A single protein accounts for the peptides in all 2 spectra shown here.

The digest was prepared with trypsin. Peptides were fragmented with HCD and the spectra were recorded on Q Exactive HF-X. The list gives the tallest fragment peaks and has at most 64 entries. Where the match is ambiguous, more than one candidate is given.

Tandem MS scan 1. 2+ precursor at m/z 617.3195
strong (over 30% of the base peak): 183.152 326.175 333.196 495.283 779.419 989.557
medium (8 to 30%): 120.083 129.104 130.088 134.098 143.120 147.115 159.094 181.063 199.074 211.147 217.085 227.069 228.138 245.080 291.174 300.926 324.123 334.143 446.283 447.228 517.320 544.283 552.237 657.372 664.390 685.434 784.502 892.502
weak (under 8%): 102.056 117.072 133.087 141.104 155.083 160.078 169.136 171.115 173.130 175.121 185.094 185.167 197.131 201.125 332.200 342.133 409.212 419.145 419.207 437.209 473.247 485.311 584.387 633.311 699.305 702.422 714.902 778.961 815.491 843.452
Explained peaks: 147.12 = y1, 333.20 = y2, 446.28 = y3, 517.32 = y4, 664.39 = y5, 779.42 = y6, 892.50 = y7, 989.56 = y8, 495.28 = y8^2+, 245.08 = b2, 342.13 = b3, 129.10 = y1-H2O, 130.09 = y1-NH3, 544.28 = y9-NH3^2+, 227.07 = b2-H2O, 324.12 = b3-H2O, 437.21 = b4-H2O, 552.24 = b5-H2O, 699.31 = b6-H2O, 102.06 = a1, 217.09 = a2, 183.15 = internal PI-CO, 211.15 = internal PI, 326.18 = internal DPI, 332.20 = internal FAL, 334.14 = internal DFA, 447.23 = internal IDFA, 473.25 = internal PIDF, 657.37 = internal PIDFAL, 120.08 = immonium F, 159.09 = immonium W
Top hit: EDPIDFALWK [confident]

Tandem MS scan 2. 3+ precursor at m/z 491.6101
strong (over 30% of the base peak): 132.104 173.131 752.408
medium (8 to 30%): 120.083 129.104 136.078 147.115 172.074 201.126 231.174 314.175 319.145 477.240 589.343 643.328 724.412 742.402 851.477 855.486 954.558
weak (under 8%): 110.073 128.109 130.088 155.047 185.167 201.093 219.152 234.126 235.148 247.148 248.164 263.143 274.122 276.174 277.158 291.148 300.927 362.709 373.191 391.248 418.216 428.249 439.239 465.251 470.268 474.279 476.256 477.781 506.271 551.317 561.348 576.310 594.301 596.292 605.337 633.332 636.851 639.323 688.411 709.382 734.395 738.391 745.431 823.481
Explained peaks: 147.12 = y1, 506.27 = y4, 643.33 = y5, 742.40 = y6, 855.49 = y7, 428.25 = y7^2+, 954.56 = y8, 477.78 = y8^2+, 551.32 = y9^2+, 636.85 = y11^2+, 201.13 = b2, 129.10 = y1-H2O, 130.09 = y1-NH3, 173.13 = a2, 319.15 = internal GNF, 418.22 = internal GNFV, 465.25 = internal LVHD, 474.28 = internal NFVL, 110.07 = immonium H, 120.08 = immonium F
Top hit: SLGNFVLVHDMIK [confident]

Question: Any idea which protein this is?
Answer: Cysteine--tRNA ligase (cysS, A0A2R7ZQV7, Carnobacterium divergens).

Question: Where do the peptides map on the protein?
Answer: EDPIDFALWK (179-188), SLGNFVLVHDMIK (275-287).

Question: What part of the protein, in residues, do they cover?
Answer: They cover 23 of 471 residues (5%).